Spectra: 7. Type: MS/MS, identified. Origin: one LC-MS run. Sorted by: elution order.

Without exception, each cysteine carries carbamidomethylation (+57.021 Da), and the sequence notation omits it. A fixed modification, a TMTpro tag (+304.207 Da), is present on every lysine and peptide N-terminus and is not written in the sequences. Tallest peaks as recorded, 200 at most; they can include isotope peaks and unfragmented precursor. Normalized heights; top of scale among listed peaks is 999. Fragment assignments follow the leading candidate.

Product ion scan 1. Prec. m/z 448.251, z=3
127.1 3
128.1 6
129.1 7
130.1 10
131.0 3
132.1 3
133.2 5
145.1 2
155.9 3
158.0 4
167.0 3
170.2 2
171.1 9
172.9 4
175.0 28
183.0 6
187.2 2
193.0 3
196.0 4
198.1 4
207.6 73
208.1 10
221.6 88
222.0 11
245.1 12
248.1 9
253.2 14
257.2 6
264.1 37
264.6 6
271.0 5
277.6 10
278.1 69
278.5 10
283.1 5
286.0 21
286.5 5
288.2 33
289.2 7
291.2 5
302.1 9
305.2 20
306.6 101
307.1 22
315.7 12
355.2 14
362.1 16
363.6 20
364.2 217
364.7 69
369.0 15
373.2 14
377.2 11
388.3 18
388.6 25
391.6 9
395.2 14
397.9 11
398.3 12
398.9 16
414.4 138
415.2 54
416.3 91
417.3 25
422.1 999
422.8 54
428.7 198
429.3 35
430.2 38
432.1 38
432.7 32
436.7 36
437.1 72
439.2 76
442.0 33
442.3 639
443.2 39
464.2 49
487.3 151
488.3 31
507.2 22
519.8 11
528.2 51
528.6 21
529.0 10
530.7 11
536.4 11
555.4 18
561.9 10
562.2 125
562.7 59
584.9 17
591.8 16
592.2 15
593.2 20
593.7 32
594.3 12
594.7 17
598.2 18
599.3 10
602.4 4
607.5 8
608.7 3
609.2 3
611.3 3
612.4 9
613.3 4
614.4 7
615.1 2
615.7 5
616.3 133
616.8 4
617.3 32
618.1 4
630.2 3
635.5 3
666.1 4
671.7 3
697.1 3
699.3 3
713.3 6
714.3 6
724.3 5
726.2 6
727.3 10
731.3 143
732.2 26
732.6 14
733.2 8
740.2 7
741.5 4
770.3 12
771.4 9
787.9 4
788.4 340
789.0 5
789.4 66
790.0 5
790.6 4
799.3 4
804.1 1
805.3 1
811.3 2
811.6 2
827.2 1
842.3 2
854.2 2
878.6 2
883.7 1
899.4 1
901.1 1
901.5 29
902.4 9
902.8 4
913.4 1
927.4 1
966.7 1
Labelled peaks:
175.0  y_1+ +R
288.2  y_2+ +L
416.3  y_3+ +Q
487.3  y_4+ +A
616.3  y_5+ +E
731.3  y_6+ +D
788.4  y_7+ +G
901.5  y_8+ +L
221.6  b_1++ +H
278.1  b_2++ +L
306.6  b_3++ +G
364.2  b_4++ +D
428.7  b_5++ +E
464.2  b_6++ +A
528.2  b_7++ +Q
417.3  y_3+ isotope
488.3  y_4+ isotope
732.2  y_6+ isotope
902.4  y_8+ isotope
Plausible peptides: {"HLGDEAQLR": "near certain, 99%"}
Cleavages seen: 8 of 8 | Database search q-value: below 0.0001 | Measured neutral mass: 1341.731 Da

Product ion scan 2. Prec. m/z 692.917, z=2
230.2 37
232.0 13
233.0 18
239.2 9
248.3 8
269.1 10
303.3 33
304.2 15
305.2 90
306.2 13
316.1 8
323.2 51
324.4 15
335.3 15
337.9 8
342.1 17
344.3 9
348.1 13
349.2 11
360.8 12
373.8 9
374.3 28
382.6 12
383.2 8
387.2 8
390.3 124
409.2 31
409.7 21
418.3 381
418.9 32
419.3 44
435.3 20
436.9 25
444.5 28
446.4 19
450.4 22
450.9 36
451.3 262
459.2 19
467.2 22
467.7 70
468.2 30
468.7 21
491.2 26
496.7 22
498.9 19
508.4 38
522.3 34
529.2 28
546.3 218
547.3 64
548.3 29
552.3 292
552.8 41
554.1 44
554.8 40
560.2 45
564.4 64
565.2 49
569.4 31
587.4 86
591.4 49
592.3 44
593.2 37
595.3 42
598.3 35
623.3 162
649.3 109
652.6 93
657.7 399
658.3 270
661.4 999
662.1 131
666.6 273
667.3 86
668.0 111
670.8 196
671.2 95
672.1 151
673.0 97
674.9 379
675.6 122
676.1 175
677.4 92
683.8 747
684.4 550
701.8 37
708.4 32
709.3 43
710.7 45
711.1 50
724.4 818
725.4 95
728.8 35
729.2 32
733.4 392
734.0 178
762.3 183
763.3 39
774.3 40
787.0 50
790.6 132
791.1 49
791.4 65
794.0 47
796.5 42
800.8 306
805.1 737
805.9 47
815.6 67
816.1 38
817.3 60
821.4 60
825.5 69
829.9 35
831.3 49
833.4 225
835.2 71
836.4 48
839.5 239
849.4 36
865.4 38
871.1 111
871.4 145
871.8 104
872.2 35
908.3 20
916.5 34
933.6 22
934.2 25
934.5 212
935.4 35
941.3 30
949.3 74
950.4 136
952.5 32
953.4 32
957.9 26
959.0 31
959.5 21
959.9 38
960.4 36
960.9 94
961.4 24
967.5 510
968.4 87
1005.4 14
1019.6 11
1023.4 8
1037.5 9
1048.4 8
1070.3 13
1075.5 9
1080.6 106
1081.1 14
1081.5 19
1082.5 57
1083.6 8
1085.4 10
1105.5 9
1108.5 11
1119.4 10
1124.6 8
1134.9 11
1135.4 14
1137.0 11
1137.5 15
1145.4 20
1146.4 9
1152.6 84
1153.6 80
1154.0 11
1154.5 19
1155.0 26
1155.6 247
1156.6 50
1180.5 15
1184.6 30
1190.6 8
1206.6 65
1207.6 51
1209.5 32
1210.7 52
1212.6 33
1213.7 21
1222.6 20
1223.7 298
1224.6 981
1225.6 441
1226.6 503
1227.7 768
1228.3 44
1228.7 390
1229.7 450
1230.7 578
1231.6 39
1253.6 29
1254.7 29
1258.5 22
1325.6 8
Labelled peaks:
451.3  y_1+ +K
552.3  y_2+ +T
623.3  y_3+ +A
724.4  y_4+ +T
839.5  y_5+ +D
967.5  y_6+ +Q
418.3  b_1+ +L
546.3  b_2+ +Q
661.4  b_3+ +D
762.3  b_4+ +T
833.4  b_5+ +A
934.5  b_6+ +T
821.4  y_5-H2O+
950.4  y_6-NH3+
529.2  b_2-NH3+
916.5  b_6-H2O+
390.3  a_1+
683.8  prec-H2O++
547.3  b_2+ isotope
725.4  y_4+ isotope
763.3  b_4+ isotope
935.4  b_6+ isotope
968.4  y_6+ isotope
Plausible peptides: {"LQDTATK": "near certain, 99%"}
Cleavages seen: 6 of 6 | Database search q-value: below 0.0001 | Measured neutral mass: 1383.819 Da

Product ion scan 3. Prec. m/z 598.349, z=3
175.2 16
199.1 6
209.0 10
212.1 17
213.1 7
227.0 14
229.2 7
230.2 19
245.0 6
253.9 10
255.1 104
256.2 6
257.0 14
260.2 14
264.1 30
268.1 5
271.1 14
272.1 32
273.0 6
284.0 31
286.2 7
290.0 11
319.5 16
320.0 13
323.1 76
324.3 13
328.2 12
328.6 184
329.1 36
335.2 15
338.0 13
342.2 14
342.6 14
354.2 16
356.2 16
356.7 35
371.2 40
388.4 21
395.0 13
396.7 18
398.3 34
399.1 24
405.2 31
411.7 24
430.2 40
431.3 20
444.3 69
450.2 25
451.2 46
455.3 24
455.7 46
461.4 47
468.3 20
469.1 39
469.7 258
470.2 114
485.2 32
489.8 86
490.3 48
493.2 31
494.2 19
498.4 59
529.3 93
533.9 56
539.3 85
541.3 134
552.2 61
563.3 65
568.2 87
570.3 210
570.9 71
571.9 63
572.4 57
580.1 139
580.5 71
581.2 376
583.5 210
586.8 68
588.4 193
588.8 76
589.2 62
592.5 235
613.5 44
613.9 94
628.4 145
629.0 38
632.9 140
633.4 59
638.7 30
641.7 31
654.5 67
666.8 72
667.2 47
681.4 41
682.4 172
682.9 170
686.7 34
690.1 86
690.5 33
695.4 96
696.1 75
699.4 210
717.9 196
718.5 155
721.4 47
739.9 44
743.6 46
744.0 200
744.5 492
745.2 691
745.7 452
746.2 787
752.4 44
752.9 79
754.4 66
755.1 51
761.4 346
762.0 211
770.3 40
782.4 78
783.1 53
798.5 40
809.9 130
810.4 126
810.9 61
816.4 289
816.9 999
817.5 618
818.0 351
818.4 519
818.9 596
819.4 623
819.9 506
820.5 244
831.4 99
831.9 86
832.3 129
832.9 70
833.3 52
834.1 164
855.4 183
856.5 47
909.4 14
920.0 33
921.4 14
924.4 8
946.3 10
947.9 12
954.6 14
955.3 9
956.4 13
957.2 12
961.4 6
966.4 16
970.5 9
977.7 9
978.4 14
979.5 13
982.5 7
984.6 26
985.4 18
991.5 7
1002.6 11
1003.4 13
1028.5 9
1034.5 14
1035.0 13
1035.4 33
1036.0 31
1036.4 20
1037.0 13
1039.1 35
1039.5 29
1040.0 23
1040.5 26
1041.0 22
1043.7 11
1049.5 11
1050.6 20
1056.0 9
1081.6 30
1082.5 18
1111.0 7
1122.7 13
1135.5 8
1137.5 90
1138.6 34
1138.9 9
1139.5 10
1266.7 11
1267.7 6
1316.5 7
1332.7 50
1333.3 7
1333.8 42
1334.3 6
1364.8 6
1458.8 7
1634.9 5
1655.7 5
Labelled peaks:
272.1  y_2+ +PR
430.2  y_4+ +AS
529.3  y_5+ +V
628.4  y_6+ +V
699.4  y_7+ +A
798.5  y_8+ +V
855.4  y_9+ +G
984.6  y_10+ +E
1081.6  y_11+ +P
570.3  y_12++ +G
1332.7  y_14+ +PP
461.4  b_1+ +R
328.6  b_3++ +PP
469.7  b_6++ +GPE
498.4  b_7++ +G
583.5  b_9++ +VA
632.9  b_10++ +V
682.9  b_11++ +V
717.9  b_12++ +A
761.4  b_13++ +S
809.9  b_14++ +P
255.1  y_2-NH3+
695.4  b_4-NH3+
489.8  b_7-NH3++ or b_7-H2O++
539.3  b_8-NH3++ or b_8-H2O++
541.3  y_11++ or b_2-NH3+
592.5  prec-H2O+++
856.5  y_9+ isotope
1082.5  y_11+ isotope
Plausible peptides: {"RPPGPEGVAVVASPR": "near certain, 99%"}
Cleavages seen: 13 of 14 | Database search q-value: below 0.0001 | Measured neutral mass: 1792.025 Da

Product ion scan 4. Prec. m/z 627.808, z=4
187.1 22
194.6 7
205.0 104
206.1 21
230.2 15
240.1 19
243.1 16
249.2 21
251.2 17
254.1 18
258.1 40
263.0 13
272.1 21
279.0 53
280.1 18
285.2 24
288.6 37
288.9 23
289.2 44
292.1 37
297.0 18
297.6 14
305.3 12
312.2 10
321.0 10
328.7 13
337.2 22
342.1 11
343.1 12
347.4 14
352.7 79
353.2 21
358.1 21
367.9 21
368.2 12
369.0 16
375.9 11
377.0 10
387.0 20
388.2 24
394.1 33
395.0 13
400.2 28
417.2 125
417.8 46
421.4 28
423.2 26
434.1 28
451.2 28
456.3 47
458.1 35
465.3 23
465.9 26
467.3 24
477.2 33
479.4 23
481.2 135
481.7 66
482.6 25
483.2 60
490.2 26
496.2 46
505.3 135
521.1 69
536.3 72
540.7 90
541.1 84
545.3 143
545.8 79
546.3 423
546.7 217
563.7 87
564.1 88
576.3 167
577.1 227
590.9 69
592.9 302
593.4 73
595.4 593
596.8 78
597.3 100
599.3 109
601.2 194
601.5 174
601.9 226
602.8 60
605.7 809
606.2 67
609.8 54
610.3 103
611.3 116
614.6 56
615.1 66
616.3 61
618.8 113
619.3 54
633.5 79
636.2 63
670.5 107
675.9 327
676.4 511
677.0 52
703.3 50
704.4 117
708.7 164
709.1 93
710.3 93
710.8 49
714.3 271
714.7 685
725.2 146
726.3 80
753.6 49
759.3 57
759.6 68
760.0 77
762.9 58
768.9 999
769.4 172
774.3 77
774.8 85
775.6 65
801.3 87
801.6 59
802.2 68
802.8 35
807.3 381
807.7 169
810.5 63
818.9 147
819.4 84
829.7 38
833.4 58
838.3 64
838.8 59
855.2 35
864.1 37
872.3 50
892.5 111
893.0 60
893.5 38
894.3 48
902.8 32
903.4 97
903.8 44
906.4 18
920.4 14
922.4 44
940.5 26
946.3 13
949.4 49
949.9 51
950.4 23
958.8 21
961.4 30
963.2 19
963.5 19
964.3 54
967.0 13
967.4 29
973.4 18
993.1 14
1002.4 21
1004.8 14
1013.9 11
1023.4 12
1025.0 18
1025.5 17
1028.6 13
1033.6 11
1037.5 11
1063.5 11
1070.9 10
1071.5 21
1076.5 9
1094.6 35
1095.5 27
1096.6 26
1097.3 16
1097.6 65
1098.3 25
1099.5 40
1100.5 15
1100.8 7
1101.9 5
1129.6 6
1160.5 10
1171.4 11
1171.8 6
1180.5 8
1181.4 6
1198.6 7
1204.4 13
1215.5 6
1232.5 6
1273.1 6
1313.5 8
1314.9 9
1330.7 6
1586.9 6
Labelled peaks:
205.0  y_2+ +DA
483.2  y_4+ +DY
611.3  y_5+ +Q
725.2  y_6+ +N
872.3  y_7+ +F
774.8  y_10++ +QDK
838.3  y_11++ +Q
903.4  y_12++ +E
1002.4  y_14++ +AQ
434.1  b_1+ +E
505.3  b_2+ +A
576.3  b_3+ +A
704.4  b_4+ +Q
833.4  b_5+ +E
417.2  b_5++
961.4  b_6+ +Q
481.2  b_6++
545.3  b_7++ +Q
818.9  b_9++ +DK
892.5  b_10++ +F
187.1  y_2-H2O+
477.2  a_2+
726.3  y_6+ isotope
Plausible peptides: {"EAAQEQQDKFNQDYDA": "very likely, 90%"}
Cleavages seen: 12 of 15 | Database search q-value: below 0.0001 | Measured neutral mass: 2507.203 Da

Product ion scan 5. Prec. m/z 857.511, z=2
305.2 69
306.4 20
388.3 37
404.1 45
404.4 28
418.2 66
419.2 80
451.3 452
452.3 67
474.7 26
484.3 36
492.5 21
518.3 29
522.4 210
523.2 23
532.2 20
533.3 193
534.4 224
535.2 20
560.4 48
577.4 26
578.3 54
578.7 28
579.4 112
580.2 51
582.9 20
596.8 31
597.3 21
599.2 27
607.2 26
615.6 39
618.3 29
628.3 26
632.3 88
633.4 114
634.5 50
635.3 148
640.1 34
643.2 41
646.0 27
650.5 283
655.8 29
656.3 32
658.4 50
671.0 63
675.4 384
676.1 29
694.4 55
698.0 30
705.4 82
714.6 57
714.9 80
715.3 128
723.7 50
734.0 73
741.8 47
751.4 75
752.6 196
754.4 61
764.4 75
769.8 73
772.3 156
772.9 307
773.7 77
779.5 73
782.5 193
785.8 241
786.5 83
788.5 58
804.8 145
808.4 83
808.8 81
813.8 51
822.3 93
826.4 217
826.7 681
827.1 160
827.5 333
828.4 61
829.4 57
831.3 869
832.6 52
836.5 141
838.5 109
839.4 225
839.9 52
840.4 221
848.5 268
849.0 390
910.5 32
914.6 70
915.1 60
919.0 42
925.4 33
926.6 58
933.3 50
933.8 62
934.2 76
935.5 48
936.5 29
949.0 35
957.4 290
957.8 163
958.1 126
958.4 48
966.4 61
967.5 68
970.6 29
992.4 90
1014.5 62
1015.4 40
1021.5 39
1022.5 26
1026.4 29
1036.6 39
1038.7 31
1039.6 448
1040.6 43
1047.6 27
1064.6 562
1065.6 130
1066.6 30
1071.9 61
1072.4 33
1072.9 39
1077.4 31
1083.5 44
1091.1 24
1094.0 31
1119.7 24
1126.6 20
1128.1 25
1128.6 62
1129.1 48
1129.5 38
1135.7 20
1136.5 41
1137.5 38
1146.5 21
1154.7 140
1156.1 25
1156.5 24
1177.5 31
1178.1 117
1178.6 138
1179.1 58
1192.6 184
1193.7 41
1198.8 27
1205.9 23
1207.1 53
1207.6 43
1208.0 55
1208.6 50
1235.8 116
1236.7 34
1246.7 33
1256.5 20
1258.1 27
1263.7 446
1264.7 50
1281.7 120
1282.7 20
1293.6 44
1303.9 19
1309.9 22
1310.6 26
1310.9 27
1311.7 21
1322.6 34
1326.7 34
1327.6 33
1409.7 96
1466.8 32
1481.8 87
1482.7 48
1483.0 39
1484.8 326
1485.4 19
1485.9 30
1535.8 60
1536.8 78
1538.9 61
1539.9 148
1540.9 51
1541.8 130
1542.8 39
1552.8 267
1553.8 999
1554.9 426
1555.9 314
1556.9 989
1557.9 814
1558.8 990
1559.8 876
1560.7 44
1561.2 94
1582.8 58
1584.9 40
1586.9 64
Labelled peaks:
451.3  y_1+ +K
522.4  y_2+ +A
650.5  y_3+ +Q
779.5  y_4+ +E
1039.6  y_6+ +LF
1154.7  y_7+ +D
560.4  b_2+ +VR
675.4  b_3+ +D
788.5  b_4+ +L
935.5  b_5+ +F
1064.6  b_6+ +E
1192.6  b_7+ +Q
1263.7  b_8+ +A
633.4  y_3-NH3+
1021.5  y_6-H2O+
658.4  b_3-NH3+
1047.6  b_6-NH3+
632.3  y_3-H2O+ or b_8++
848.5  prec-H2O++
452.3  y_1+ isotope
523.2  y_2+ isotope
634.5  y_3-NH3+ isotope
936.5  b_5+ isotope
1040.6  y_6+ isotope
1065.6  b_6+ isotope
1193.7  b_7+ isotope
1264.7  b_8+ isotope
Plausible peptides: {"VRDLFEQAK": "near certain, 99%"}
Cleavages seen: 7 of 8 | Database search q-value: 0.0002 | Measured neutral mass: 1713.007 Da

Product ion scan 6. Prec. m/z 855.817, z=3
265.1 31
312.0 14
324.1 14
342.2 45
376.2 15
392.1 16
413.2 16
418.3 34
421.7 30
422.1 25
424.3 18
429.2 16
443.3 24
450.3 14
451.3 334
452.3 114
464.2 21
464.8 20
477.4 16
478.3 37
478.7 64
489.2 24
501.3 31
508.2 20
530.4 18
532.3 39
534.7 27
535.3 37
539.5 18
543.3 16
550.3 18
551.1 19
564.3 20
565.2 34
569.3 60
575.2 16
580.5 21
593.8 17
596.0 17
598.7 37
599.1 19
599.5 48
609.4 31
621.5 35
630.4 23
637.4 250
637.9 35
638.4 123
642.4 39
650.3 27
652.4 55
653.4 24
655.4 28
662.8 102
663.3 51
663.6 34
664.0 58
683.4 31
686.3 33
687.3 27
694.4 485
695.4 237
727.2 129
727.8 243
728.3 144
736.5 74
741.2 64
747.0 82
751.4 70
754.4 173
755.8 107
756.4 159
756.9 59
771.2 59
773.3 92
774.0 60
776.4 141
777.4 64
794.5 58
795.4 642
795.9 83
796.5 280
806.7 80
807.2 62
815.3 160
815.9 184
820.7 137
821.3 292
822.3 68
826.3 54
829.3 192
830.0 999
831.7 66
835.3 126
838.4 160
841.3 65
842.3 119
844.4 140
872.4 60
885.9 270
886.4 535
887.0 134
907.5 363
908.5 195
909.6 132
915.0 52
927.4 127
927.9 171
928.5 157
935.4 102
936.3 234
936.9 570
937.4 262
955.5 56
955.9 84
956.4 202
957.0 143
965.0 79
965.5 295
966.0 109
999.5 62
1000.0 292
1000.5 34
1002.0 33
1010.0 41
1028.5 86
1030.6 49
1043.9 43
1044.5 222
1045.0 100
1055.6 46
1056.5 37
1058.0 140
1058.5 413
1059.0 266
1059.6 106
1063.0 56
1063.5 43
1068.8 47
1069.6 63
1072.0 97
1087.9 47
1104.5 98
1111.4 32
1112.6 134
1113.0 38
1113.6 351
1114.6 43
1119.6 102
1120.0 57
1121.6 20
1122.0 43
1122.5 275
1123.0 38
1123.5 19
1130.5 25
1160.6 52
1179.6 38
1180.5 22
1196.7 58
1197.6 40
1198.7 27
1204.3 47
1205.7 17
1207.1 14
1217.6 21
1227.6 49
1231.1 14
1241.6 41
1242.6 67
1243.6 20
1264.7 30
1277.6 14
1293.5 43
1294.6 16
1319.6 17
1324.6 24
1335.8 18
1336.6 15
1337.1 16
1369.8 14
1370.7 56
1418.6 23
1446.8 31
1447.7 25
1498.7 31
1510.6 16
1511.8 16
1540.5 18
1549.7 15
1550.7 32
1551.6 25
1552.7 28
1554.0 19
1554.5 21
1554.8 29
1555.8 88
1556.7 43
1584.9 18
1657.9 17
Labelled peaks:
451.3  y_1+ +K
637.4  y_2+ +W
694.4  y_3+ +G
795.4  y_4+ +T
908.5  y_5+ +I
1055.6  y_6+ +F
1112.6  y_7+ +G
1241.6  y_8+ +E
642.4  b_3+ +SHI
842.3  b_5+ +AE
955.5  b_6+ +I
1196.7  b_8+ +LQ
662.8  b_9++ +Q
727.8  b_10++ +E
756.4  b_11++ +G
1657.9  b_12+ +F
829.3  b_12++
886.4  b_13++ +I
936.9  b_14++ +T
965.5  b_15++ +G
1058.5  b_16++ +W
937.4  b_6-H2O+
747.0  b_11-H2O++
955.9  b_15-H2O++
501.3  a_2+
927.9  b_14-NH3++ or b_14-H2O++
452.3  y_1+ isotope
695.4  y_3+ isotope
909.6  y_5+ isotope
1056.5  y_6+ isotope
1197.6  b_8+ isotope
Plausible peptides: {"SHIAEILQQEGFITGWK": "near certain, 99%"}
Cleavages seen: 12 of 16 | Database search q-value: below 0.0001 | Measured neutral mass: 2564.429 Da

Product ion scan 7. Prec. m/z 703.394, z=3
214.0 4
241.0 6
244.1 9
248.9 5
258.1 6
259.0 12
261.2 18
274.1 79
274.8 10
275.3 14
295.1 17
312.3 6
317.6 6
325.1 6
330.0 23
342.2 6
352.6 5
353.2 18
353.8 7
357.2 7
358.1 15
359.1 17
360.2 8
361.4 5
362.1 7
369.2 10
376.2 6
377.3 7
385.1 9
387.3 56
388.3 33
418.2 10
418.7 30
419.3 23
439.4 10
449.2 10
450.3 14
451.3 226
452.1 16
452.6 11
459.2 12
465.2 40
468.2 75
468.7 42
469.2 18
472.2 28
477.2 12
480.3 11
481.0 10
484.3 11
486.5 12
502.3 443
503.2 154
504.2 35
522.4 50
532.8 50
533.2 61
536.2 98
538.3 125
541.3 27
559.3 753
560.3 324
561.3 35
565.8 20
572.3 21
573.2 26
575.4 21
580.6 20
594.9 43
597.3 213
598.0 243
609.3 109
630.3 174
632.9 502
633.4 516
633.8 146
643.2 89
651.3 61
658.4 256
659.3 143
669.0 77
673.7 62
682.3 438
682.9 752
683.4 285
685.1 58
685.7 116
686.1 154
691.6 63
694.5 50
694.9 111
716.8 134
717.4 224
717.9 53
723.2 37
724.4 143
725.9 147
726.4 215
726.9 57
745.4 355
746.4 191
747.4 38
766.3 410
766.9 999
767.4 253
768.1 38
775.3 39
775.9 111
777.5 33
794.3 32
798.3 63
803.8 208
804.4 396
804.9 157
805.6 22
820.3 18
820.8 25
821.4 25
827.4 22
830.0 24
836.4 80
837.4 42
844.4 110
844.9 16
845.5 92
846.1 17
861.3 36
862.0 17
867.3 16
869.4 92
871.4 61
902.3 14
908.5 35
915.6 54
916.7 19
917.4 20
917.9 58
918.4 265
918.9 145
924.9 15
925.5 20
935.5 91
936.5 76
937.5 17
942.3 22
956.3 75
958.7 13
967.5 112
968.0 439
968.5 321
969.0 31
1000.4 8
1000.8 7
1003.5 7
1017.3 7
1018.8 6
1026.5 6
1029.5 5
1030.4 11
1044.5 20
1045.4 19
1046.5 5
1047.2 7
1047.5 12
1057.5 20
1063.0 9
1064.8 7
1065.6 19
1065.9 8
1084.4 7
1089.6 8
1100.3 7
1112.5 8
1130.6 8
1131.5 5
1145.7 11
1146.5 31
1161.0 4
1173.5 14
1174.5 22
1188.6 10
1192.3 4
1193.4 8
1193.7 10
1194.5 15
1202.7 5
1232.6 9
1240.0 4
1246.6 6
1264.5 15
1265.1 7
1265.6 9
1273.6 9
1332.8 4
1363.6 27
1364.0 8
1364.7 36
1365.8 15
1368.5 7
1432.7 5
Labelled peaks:
274.1  y_2+ +VR
387.3  y_3+ +L
502.3  y_4+ +D
559.3  y_5+ +G
658.4  y_6+ +V
745.4  y_7+ +S
844.4  y_8+ +V
915.6  y_9+ +A
1044.5  y_10+ +E
836.4  b_5+
935.5  b_6+ +V
597.3  b_8++ +EE
632.9  b_9++ +A
682.9  b_10++ +V
726.4  b_11++ +S
775.9  b_12++ +V
804.4  b_13++ +G
918.4  b_15++ +DL
968.0  b_16++ +V
541.3  y_5-H2O+
716.8  b_11-H2O++
766.3  b_12-H2O++
503.2  y_4+ isotope
560.3  y_5+ isotope
659.3  y_6+ isotope
746.4  y_7+ isotope
837.4  b_5+ isotope
916.7  y_9+ isotope
Plausible peptides: {"LM(+15.99)SALVEEAVSVGDLVR": "very likely, 90%"}
Cleavages seen: 12 of 16 | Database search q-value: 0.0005 | Measured neutral mass: 2107.160 Da

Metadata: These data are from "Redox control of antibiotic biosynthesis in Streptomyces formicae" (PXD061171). Sample: Streptomyces formicae. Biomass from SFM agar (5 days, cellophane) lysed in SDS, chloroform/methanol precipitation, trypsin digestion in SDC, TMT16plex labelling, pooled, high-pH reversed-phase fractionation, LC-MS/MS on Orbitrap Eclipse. Experimental condition: material: whole-cell biomass; medium: SFM agar; time: 5 days growth. Digestion enzyme: trypsin. Measured on Orbitrap Eclipse (CID). Fragment masses are of low resolution, good to about 0.5 m/z.